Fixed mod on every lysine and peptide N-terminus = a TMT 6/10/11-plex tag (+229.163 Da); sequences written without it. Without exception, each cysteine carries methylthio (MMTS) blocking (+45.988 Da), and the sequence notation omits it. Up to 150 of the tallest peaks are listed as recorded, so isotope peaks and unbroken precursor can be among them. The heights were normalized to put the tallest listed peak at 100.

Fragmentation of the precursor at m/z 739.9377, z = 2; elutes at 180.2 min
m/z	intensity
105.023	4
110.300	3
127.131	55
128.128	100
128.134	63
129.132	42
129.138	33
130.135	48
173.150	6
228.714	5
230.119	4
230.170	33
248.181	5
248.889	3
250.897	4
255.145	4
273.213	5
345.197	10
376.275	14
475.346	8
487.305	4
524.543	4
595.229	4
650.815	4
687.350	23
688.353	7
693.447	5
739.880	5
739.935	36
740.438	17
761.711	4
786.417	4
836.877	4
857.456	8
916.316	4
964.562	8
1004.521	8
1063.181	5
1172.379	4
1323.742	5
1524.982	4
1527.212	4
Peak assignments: y1 +K (376.275) | y2 +V (475.346) | y4 +AF (693.447) | y7 +GDV (964.562) | b1 +D (345.197) | b5 (687.350) | b6 +V (786.417) | b7 +A (857.456) | b8 +F (1004.521) | a3 (487.305) | prec(2+) (739.935) | intact tag (230.170) | tag reporter (127.131) | tag reporter (128.128) | tag reporter (128.134) | tag reporter (129.132) | tag reporter (129.138) | tag reporter (130.135) | b5 iso1 (688.353) | prec(2+) iso1 (740.438)
Proposed sequence: DGLGDVAFVK
How sure: very high
PTMs: only the fixed ones; Formula: C62[13C]8H113N13[15N]2O19; Theoretical neutral mass: 1477.8546 Da; Precursor mass error: +4.2 ppm; Matched intensity: 85%; Bond coverage: 7 of 9; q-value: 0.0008; Observed mass: 1477.861 Da

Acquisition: Species of origin: Oryctolagus cuniculus. The study tests whether microflow LC-MS/MS can replace nanoflow LC-MS/MS for deep TMT-based proteomics, applied to rabbit left ventricular myocardium from severe daunorubicin-induced cardiomyopathy. Three daunorubicin-treated and three saline control rabbits were TMT-labelled, pooled, and analysed after 1D or 2D (high-pH fractionation) separation. LV myocardium lysed in SDC/urea, TCEP/MMTS, acetone precipitation, Lys-C/trypsin digestion, TMT 10-plex labelling and pooling, high-pH reversed-phase fractionation, microflow (HALO C18, 1 mm) or nanoflow LC on Q Exactive Plus, positive mode MS2. Sample details: strain: New Zealand White; material: left ventricular myocardium; tmt channels: daunorubicin-treated and saline control, 3 animals each. Enzyme: trypsin. The experiment used HCD for fragmentation.